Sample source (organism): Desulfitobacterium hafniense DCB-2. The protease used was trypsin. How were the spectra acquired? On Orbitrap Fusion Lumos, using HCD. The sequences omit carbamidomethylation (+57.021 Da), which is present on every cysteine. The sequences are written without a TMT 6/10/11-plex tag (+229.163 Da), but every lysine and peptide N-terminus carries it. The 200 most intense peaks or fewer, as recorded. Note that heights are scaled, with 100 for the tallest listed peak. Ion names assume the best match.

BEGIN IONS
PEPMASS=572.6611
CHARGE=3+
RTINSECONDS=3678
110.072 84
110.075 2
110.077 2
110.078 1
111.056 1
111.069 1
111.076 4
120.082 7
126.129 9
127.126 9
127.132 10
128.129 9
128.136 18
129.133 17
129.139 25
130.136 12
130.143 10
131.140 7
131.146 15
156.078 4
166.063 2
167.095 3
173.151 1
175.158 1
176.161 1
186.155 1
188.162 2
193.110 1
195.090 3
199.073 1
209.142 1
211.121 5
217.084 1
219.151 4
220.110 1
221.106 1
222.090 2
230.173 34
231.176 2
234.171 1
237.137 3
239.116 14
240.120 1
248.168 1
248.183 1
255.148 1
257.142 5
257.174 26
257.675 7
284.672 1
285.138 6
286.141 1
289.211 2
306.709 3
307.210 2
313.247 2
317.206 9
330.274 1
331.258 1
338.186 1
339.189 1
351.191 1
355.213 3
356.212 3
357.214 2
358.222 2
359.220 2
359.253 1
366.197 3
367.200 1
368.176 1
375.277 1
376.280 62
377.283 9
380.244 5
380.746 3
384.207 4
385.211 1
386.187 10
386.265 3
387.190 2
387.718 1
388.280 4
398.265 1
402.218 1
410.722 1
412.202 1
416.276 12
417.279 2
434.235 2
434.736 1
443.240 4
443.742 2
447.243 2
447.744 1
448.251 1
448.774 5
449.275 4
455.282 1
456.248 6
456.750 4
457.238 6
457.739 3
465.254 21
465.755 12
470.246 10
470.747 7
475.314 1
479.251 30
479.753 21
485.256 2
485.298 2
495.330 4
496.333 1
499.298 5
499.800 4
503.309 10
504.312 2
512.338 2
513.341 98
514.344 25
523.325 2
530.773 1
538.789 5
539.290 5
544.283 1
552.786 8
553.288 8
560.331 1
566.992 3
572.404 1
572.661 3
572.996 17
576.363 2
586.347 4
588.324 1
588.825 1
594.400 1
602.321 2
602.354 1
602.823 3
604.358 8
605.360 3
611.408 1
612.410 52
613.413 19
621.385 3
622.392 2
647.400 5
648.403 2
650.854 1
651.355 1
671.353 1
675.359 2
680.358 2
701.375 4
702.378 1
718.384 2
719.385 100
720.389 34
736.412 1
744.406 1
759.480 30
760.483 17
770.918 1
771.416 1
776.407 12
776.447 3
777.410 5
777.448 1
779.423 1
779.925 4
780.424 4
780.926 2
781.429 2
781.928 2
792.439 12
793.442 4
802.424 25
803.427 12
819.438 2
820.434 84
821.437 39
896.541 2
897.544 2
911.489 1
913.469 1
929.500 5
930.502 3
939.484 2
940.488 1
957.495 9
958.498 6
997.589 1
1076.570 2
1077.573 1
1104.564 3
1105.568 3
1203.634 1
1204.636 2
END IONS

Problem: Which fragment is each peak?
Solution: 719.385 b(5), 513.341 y(2), 110.072 imm. H, 820.434 b(6), 376.280 y(1), 612.410 y(3), 821.437 b(6) 13C, 720.389 b(5) 13C, 230.173 tag ion, 759.480 y(4), 479.251 b(7)++, 257.174 y(2)++, 129.139 tag reporter, 802.424 b(6)-H2O, 514.344 y(2) 13C, 479.753 b(7)++ 13C, 613.413 y(3) 13C, 128.136 tag reporter, 129.133 tag reporter, 760.483 y(4) 13C, 131.146 tag reporter, 239.116 int(TH), 130.136 tag reporter, 803.427 b(6)-H2O 13C, 416.276 b(2), 792.439 a(6), 470.246 b(7)-H2O++, 503.309 b(3), 130.143 tag reporter, 127.132 tag reporter, 386.187 int(THF), 126.129 tag reporter, 128.129 tag reporter, 127.126 tag reporter, 957.495 b(7), 317.206 b(1), 377.283 y(1) 13C, 552.786 b(8)++, 553.288 b(8)++ 13C, 604.358 b(4), 120.082 imm. F, 131.140 tag reporter, 470.747 b(7)-H2O++ 13C, 257.675 y(2)++ 13C, 958.498 b(7) 13C, 285.138 int(HF), 257.142 int(HF-CO), 499.298 y(6)++, 380.244 y(4)++, 448.774 y(5)++, 929.500 a(7), 211.121 int(TH-CO), 793.442 a(6) 13C, 499.800 y(6)++ 13C, 384.207 int(HFV), 388.280 a(2), 701.375 b(5)-H2O, 449.275 y(5)++ 13C, 586.347 b(4)-H2O, 495.330 y(2)-H2O, 306.709 y(3)++, 572.661 precursor+++, 930.502 a(7) 13C, 380.746 y(4)++ 13C, 237.137 int(VH), 1104.564 b(8), 1105.568 b(8) 13C, 605.360 b(4) 13C, 231.176 tag ion 13C, 289.211 a(1), 387.190 int(THF) 13C, 896.541 y(5), 504.312 b(3) 13C, 576.363 a(4), 897.544 y(5) 13C, 485.298 b(3)-H2O, 602.321 b(9)++, 417.279 b(2) 13C, 1204.636 b(9) 13C, 485.256 int(THFV), 1076.570 a(8), 939.484 b(7)-H2O, 307.210 y(3)++ 13C, 434.235 y(9)+++, 1077.573 a(8) 13C, 702.378 b(5)-H2O 13C, 651.355 y(9)++ 13C, 385.211 int(HFV) 13C, 1203.634 b(9), 240.120 int(TH) 13C, 217.084 int(TD), 209.142 int(VH-CO), 940.488 b(7)-H2O 13C, 221.106 int(TH-H2O), 359.253 y(1)-NH3, 475.314 a(3), 398.265 b(2)-H2O, 368.176 int(THF-H2O), 997.589 y(6), 199.073 int(TD-H2O), 594.400 y(3)-H2O, 286.141 int(HF) 13C, 650.854 y(9)++, 496.333 y(2)-H2O 13C

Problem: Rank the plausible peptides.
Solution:
  SVSTDTHFVHK: 0.99